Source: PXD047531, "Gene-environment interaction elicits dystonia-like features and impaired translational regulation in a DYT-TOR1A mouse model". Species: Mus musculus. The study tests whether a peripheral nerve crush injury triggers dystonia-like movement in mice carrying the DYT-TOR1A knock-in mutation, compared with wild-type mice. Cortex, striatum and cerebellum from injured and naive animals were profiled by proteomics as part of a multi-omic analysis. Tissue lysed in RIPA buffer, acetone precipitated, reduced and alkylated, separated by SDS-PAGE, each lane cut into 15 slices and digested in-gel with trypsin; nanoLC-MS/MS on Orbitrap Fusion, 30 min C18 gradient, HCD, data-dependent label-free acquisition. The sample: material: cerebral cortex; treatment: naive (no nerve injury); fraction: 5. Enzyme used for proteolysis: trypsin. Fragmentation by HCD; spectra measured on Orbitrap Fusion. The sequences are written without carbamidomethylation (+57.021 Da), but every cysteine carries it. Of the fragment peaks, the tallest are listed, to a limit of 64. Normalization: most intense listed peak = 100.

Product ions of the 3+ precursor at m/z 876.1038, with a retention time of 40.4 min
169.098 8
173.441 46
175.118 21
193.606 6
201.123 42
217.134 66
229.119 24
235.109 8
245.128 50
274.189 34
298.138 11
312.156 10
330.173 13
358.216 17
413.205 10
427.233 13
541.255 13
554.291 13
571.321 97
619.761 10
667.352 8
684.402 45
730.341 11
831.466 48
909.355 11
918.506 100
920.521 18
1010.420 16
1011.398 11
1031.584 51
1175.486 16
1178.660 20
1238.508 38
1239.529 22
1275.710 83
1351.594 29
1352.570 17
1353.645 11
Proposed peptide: DLTTQCEKM(ox)DIPFLSFLPAEVR (confidence 99%)
Mods: oxidation on M9
Theoretical neutral mass: 2625.2819 Da
Precursor mass error: +2.9 ppm
Cleavages seen: 11 of 21
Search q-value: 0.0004
Protein match: YjeF N-terminal domain-containing protein 3 (Yjefn3, F6W8I0)
Species: Mus musculus
Observed mass: 2625.290 Da
Residues whose order the peaks leave open: D1-L2, T3-D10, P18-E20
Ions assigned: int(PA) = 169.10, y1 = 175.12, y3-NH3²⁺ = 193.61, a2 = 201.12, int(PF-CO) = 217.13, b2 = 229.12, int(SF) = 235.11, int(PF) = 245.13, y2 = 274.19, int(PAE) = 298.14, b3-H2O = 312.16, int(IPF) = 358.22, b4-H2O = 413.21, b5-H2O = 541.26, y5-NH3 = 554.29, y5 = 571.32, b10²⁺ = 619.76, y6 = 684.40, y7 = 831.47, y8 = 918.51, y9 = 1031.58, y10 = 1178.66, b10 = 1238.51, y11 = 1275.71, b11 = 1351.59